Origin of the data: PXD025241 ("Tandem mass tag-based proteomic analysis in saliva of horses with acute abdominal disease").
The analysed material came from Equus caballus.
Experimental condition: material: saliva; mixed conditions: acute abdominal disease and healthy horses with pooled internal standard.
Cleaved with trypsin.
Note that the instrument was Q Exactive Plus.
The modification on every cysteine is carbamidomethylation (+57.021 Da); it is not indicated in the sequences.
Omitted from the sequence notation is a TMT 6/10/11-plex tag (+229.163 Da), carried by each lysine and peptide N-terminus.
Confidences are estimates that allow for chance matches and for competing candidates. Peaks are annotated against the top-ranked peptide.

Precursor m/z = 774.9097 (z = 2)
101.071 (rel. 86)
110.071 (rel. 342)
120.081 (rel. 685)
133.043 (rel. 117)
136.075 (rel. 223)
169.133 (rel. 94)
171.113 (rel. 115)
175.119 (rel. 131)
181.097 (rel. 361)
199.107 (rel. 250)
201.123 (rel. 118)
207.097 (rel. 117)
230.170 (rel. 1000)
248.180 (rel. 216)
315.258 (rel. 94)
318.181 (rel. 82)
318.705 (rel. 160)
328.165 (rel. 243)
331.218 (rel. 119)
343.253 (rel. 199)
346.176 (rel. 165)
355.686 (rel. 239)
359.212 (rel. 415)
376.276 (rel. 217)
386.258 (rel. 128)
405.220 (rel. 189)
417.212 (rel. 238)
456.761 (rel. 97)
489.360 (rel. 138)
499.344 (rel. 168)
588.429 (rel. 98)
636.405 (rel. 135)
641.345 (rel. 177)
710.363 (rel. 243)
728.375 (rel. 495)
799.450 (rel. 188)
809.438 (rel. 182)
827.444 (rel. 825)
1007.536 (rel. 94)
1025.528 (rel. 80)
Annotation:
  207.097 y2 +TS
  359.212 b1 +E
  641.345 b4 +PGQ
  728.375 b5 +S
  827.444 b6 +V
  710.363 b5-H2O
  809.438 b6-H2O
  1007.536 b8-H2O
  331.218 a1
  799.450 a6
  318.181 internal-FAV
  328.165 internal-PTF-H2O
  346.176 internal-PTF
  417.212 internal-PTFA
  101.071 imm. Q
  120.081 imm. F
  230.170 tag ion
Top hit: EPGQSVPTFAVTS
How sure: secure
Formula: C66[13C]4H110N15[15N]O23; Calculated mass: 1547.8034 Da; Cleavages seen: 5 of 12; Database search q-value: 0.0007; Residues the ladder does not order: P2-Q4, P7-V11, T12-S13